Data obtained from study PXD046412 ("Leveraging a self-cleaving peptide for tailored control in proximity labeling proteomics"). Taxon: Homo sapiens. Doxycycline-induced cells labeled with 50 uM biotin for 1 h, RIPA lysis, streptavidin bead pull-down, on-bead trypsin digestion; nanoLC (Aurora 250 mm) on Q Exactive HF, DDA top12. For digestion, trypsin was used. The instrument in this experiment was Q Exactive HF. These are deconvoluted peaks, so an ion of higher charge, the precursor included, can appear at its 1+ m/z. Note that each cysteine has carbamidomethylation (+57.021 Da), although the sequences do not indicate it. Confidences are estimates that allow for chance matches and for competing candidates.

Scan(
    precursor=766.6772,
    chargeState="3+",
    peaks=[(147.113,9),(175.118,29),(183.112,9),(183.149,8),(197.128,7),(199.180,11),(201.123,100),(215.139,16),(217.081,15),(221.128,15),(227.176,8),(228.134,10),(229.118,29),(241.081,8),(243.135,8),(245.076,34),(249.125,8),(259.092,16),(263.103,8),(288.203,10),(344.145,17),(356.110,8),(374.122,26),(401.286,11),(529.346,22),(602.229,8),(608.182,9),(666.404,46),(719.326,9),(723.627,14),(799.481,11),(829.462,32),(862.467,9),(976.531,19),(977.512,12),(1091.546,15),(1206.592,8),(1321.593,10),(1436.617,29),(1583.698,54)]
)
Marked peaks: y_1 at 175.12; y_2 at 288.20; y_3 at 401.29; y_4 at 529.35; y_5 at 666.40; y_6 at 829.46; y_7 at 976.53; y_8 at 1091.55; y_9 at 1206.59; y_10 at 1321.59; y_11 at 1436.62; y_12 at 1583.70; b_2 at 229.12; b_3 at 344.15; b_5 at 602.23; a_2 at 201.12; internal LL-CO at 199.18; internal EI-CO at 215.14; internal DE-CO at 217.08; internal LL at 227.18; internal EE-H2O at 241.08; internal EI at 243.14; internal DE at 245.08; internal EE at 259.09; internal FD at 263.10
Sequences that fit:
1) DLDEEIFDDDDFYHQLLR (prob. 0.99)
PTMs: none
Elemental formula: C102H144N24O37
Mass error: -1.2 ppm
Share of listed intensity explained: 78%
Bonds covered: 15 of 17
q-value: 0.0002
Protein's organism: Homo sapiens
Precursor neutral mass: 2297.010 Da
Residues the ladder does not order: D1-L2